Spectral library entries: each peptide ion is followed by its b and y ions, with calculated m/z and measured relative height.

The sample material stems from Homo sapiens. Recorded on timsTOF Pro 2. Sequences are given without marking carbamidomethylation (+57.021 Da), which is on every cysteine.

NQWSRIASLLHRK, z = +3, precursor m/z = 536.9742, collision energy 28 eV
- 243.11 25% b2
- 277.18 29% y4^2
- 333.72 19% y5^2
- 336.66 15% b5^2
- 377.24 26% y6^2
- 428.72 18% b7^2
- 429.19 19% b3
- 440.27 31% y3
- 472.24 25% b8^2
- 528.78 35% b9^2
- 553.36 25% y4
- 585.32 26% b10^2
- 590.87 43% y10^2
- 666.44 18% y5
- 672.32 18% b5
- 683.91 100% y11^2
- 731.90 15% b12^2
- 747.94 25% y12^2
- 753.47 11% y6
- 785.41 18% b6
- 824.51 12% y7
- 856.44 22% b7
- 943.47 12% b8
- 1056.56 5% b9
- 1169.64 12% b10

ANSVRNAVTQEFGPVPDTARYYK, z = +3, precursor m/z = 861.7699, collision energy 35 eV
- 507.26 97% y8^2
- 528.29 27% b5
- 585.80 78% b11^2
- 629.34 46% y4
- 633.83 60% y11^2
- 659.33 100% b12^2
- 687.84 66% b13^2
- 707.36 69% y12^2
- 771.88 36% y13^2
- 785.90 65% b15^2
- 801.43 54% y6
- 812.44 50% b8
- 913.48 36% b9
- 916.45 42% y7
- 1013.51 56% y8
- 1041.54 48% b10
- 1170.59 35% b11
- 1209.63 39% y10
- 1266.65 28% y11
- 1317.65 28% b12
- 1374.68 34% b13
- 1413.72 41% y12

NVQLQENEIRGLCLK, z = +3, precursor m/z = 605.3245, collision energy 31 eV
- 342.18 34% b3
- 420.23 15% y3
- 430.26 39% y7^2
- 455.26 26% b4
- 494.78 38% y8^2
- 590.33 31% y5
- 616.33 59% y10^2
- 641.33 25% b11^2
- 680.36 44% y11^2
- 712.36 28% b6
- 736.90 100% y12^2
- 746.43 32% y6
- 800.93 62% y13^2
- 834.43 15% b14^2
- 850.46 22% y14^2
- 1102.60 31% y9
- 1231.65 9% y10
- 1359.70 11% y11

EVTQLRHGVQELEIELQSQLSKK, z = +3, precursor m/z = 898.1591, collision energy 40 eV
- 229.12 33% b2
- 330.17 6% b3
- 475.32 51% y4
- 587.35 65% y10^2
- 603.38 53% y5
- 639.33 85% b11^2
- 695.88 100% b12^2
- 760.40 84% b13^2
- 816.94 84% b14^2
- 818.47 35% y7
- 881.46 64% b15^2
- 931.56 45% y8
- 1060.60 36% y9
- 1061.58 53% y18^2
- 1173.68 6% y10
- 1182.16 27% y20^2
- 1273.68 39% b22^2
- 1302.73 36% y11

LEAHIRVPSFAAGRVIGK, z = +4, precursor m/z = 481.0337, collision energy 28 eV
- 317.22 56% y3
- 360.71 89% b6^2
- 386.25 79% y8^2
- 410.25 89% b7^2
- 458.77 86% b8^2
- 611.34 92% b11^2
- 629.41 72% y6
- 675.37 30% b13^2
- 679.41 100% y13^2
- 700.45 22% y7
- 720.42 52% b6
- 735.95 22% y14^2
- 771.48 72% y8
- 859.50 63% b16^2
- 918.55 58% y9
- 1005.58 53% y10
- 1102.64 16% y11
- 1201.71 55% y12

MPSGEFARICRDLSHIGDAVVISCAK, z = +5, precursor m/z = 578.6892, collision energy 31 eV
- 339.19 90% y6^2
- 378.18 61% y3
- 465.21 86% y4
- 578.30 88% y5
- 677.37 100% y6
- 776.43 55% y7
- 962.50 63% y9
- 1007.51 57% y18^2
- 1019.52 41% y10
- 1021.98 51% b18^2
- 1057.50 53% b19^2

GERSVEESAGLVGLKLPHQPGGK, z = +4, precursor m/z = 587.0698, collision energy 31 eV
- 261.16 43% y3
- 329.66 73% b6^2
- 358.21 64% y4
- 430.20 32% b4
- 437.70 50% b8^2
- 481.28 64% y9^2
- 486.27 57% y5
- 529.27 39% b5
- 558.27 52% b11^2
- 566.34 51% y11^2
- 615.87 100% y12^2
- 623.33 38% y6
- 636.31 71% b13^2
- 658.32 47% b6
- 672.41 67% y13^2
- 700.92 72% y14^2
- 720.38 88% y7
- 736.44 63% y15^2
- 779.96 62% y16^2
- 787.36 40% b7
- 833.46 33% y8
- 874.39 24% b8
- 930.50 50% b18^2
- 945.43 53% b9
- 958.53 37% y19^2
- 961.56 19% y9
- 1002.45 68% b10
- 1074.64 50% y10
- 1115.53 37% b11
- 1131.66 18% y11
- 1230.73 37% y12

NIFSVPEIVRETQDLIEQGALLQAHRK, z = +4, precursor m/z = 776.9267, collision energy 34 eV
- 375.20 88% b3
- 440.27 64% y3
- 462.23 45% b4
- 639.37 100% y5
- 752.45 18% y6
- 865.54 76% y7
- 993.60 86% y9
- 1224.17 74% y21^2
- 1250.70 57% y11
- 1272.70 78% y22^2